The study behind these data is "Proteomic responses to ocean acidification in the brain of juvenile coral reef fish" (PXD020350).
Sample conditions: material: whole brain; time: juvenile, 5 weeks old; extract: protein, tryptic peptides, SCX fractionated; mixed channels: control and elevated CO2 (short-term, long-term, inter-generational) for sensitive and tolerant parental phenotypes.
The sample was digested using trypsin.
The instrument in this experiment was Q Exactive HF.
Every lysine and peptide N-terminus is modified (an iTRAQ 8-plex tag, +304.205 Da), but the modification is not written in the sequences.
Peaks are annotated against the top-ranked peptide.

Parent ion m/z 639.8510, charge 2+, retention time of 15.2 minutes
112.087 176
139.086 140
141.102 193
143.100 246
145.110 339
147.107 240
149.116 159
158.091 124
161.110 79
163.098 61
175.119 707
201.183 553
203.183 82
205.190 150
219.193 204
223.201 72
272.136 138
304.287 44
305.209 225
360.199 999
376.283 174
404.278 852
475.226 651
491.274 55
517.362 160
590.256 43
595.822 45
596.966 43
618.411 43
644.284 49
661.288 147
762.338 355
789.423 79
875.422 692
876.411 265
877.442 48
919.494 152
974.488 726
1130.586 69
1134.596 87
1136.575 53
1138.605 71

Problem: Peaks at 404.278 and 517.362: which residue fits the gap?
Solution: It works out to 113.084, which fits leucine or isoleucine (L/I) (residue mass 113.084).

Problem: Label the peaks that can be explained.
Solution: imm. R-NH3 (112.087) | y1-NH3 (158.091) | y1 (175.119) | y2-NH3 (272.136) | y3 (360.199) | a1 (376.283) | b1 (404.278) | y4 (475.226) | b2 (517.362) | y5 (590.256) | b3 (618.411) | y6 (661.288) | y7 (762.338) | y8 (875.422) | b6 (919.494)

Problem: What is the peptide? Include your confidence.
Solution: VLTADDANR [99%]